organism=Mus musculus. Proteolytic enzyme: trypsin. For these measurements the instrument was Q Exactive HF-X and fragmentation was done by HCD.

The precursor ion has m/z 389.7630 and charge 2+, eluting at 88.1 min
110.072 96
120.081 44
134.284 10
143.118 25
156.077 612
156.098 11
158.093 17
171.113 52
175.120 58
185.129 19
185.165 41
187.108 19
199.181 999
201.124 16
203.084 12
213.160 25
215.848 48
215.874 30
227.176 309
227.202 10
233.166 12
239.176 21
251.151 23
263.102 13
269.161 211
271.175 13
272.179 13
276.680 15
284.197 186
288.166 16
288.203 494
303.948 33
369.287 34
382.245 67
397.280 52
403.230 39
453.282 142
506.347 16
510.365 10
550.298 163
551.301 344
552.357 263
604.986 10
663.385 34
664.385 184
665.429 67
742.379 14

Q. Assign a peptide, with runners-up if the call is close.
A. {"LLVALLH": "99%"}

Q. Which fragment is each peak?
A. 110.072 = imm H | 143.118 = int VA-CO | 156.077 = y(1) | 171.113 = int VA | 185.129 = int AL | 185.165 = int LV-CO | 199.181 = a(2) | 213.160 = int LV | 227.176 = b(2) | 251.151 = y(2)-H2O | 269.161 = y(2) | 276.680 = y(5) 2+ | 284.197 = int LVA | 369.287 = a(4) | 382.245 = y(3) | 397.280 = b(4) | 453.282 = y(4) | 510.365 = b(5) | 665.429 = y(6)

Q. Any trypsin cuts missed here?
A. No missed sites.